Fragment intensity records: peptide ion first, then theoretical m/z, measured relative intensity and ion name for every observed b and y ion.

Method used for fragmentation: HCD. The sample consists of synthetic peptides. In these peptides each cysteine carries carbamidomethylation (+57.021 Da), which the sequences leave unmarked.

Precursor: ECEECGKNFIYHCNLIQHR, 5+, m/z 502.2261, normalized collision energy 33
156.593	3	y2^2+
175.119	30	y1
220.622	2	y3^2+
277.164	3	y4^2+
290.081	6	b2
312.178	28	y2
333.706	1	y5^2+
359.851	2	y8^3+
414.205	4	y9^3+
419.123	3	b3
440.236	100	y3
470.743	7	y7^2+
539.272	24	y8^2+
553.320	29	y4
600.642	3	y14^3+
620.804	23	y9^2+
653.986	8	y15^3+
666.405	4	y5
677.346	9	y10^2+
697.000	2	y16^3+
750.880	5	y11^2+
780.448	7	y6
807.902	5	y12^2+
940.478	11	y7

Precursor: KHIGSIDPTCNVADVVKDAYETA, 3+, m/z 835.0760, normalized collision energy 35
191.103	100	y2
266.161	27	b2
320.145	4	y3
376.208	9	b7^2+
379.245	32	b3
436.267	6	b4
475.259	14	b9^2+
523.299	9	b5
555.274	13	b10^2+
555.769	10	y10^2+
612.296	42	b11^2+
636.383	16	b6
661.830	33	b12^2+
697.348	20	b13^2+
697.844	10	y13^2+
751.410	87	b7
754.862	24	b14^2+
797.368	17	y7
804.396	17	b15^2+
853.930	6	b16^2+
896.436	10	y8
949.510	16	b9
975.491	7	b18^2+
995.504	9	y9
1011.010	6	b19^2+
1092.541	10	b20^2+
1109.541	7	b10
1110.531	14	y10
1181.568	16	y11
1223.584	8	b11
1322.652	4	b12

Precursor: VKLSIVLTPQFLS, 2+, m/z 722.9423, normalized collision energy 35
219.134	58	y2
228.171	35	b2
341.255	21	b3
366.202	5	y3
377.265	2	b7^2+
427.789	4	b8^2+
428.287	18	b4
476.315	2	b9^2+
494.261	4	y4
541.371	54	b5
591.314	42	y5
613.879	3	b11^2+
640.439	48	b6
670.421	5	b12^2+
692.361	11	y6
753.523	46	b7
854.571	100	b8
951.624	8	b9
1079.682	43	b10
1226.751	12	b11

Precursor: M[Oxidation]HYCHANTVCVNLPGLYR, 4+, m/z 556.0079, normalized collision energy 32
175.119	11	y1
303.174	37	y5^2+
338.182	2	y2
465.671	6	b7^2+
508.288	24	y4
516.195	22	b8^2+
565.729	19	b9^2+
605.341	100	y5
645.744	35	b10^2+
695.279	8	b11^2+
718.425	4	y6
752.300	12	b12^2+
832.468	3	y7
1130.451	7	b9

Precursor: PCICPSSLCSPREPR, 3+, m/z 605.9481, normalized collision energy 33
175.119	10	y1
258.091	55	b2
272.172	62	y2
371.175	15	b3
531.205	2	b4
551.277	6	y9^2+
594.793	6	y10^2+
643.320	89	y11^2+
723.335	100	y12^2+
772.836	3	b13^2+
779.877	72	y13^2+
859.892	47	y14^2+

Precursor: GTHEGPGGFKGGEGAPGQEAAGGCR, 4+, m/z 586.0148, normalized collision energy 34
159.076	5	b2
175.119	18	y1
296.135	13	b3
296.137	13	y6^2+
392.171	8	y3
425.178	18	b4
449.193	72	y4
482.199	8	b5
501.232	10	y16^3+
501.725	14	y10^2+
520.230	84	y5
550.255	7	y17^3+
584.264	10	b19^3+
591.267	69	y6
670.305	100	b15^2+
720.309	29	y7
747.342	25	b17^2+
811.371	20	b18^2+
840.363	16	b9
848.368	8	y8
875.893	10	b19^2+
905.389	13	y9

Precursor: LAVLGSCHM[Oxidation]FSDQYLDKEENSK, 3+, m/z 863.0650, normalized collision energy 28
147.113	9	y1
185.128	84	b2
234.145	7	y2
284.197	100	b3
348.188	13	y3
367.688	9	y6^2+
397.281	11	b4
477.230	11	y4
481.743	10	y8^2+
563.275	9	y9^2+
606.273	14	y5
627.304	16	y10^2+
667.797	3	b12^2+
728.334	3	y12^2+
731.826	9	b13^2+
734.368	22	y6
801.868	5	y13^2+
813.358	7	b14^2+
838.424	3	b8
849.395	26	y7
875.385	4	y14^2+
943.915	13	y15^2+
962.479	20	y8
1023.930	8	y16^2+
1055.982	5	b18^2+
1067.446	17	y17^2+
1095.957	78	y18^2+
1120.504	15	b19^2+
1125.542	13	y9
1132.528	3	b10
1152.499	42	y19^2+
1177.525	4	b20^2+
1202.033	22	y20^2+
1237.552	6	y21^2+
1253.601	6	y10
1334.587	7	b12
1368.628	4	y11
1455.660	5	y12
1462.645	4	b13
1602.728	3	y13